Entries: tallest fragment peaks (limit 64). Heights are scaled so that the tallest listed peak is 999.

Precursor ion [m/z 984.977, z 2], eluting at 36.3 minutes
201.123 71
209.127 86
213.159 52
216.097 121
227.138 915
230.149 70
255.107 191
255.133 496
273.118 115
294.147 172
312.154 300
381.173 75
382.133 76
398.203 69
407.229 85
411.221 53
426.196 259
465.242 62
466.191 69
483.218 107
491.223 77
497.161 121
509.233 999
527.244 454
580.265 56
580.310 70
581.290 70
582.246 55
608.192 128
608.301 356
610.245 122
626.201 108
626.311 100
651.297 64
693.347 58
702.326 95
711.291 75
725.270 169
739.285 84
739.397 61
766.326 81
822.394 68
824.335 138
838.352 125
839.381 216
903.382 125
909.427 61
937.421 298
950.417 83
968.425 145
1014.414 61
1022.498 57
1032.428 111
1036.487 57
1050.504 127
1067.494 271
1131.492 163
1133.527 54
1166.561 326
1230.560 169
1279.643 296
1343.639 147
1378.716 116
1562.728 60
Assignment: [Delta:H(2)C(2)]-DLGNTVIVVEHDEDIM[Oxidation]K (confidence 0.90)
PTMs: an acetaldehyde adduct on the N-terminus and oxidation on M16
Calculated monoisotopic mass: 1967.9510 Da
Matched intensity: 75%
Cleavages seen: 13 of 16
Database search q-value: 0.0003
Protein's organism: Flavobacterium johnsoniae
Measured neutral mass: 1967.939 Da
Residues whose order the peaks leave open: D1-L2, E13-D14, M16-K17
Fragment assignments:
ion	m/z
internal TV	201.12
internal VI	213.16
internal NT	216.10
a2	227.14
y2-CH4SO	230.15
internal GNT-H2O	255.11
b2	255.13
internal GNT	273.12
y2	294.15
b3	312.15
internal EHD	382.13
a4	398.20
y3	407.23
b4	426.20
internal VVEH	465.24
internal HDED	497.16
b5-H2O	509.23
b5	527.24
b6-H2O	608.30
b6	626.31
y5	651.30
y6-CH4SO	702.33
b7	739.40
y6	766.33
y7-CH4SO	839.38
y7	903.38
y8-CH4SO	968.43
y8-H2O	1014.41
y8	1032.43
y9-CH4SO	1067.49
y9	1131.49
y10-CH4SO	1166.56
y10	1230.56
y11-CH4SO	1279.64
y11	1343.64
y12-CH4SO	1378.72
b14	1562.73

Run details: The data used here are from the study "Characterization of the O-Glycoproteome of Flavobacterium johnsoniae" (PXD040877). This one is from Flavobacterium johnsoniae UW101. Sample conditions: strain: UW101; material: soluble fraction; extract: SDS-PAGE gel bands, trypsin digest. Cleaved with trypsin. The mass spectrometer used for acquisition was Orbitrap Fusion Lumos.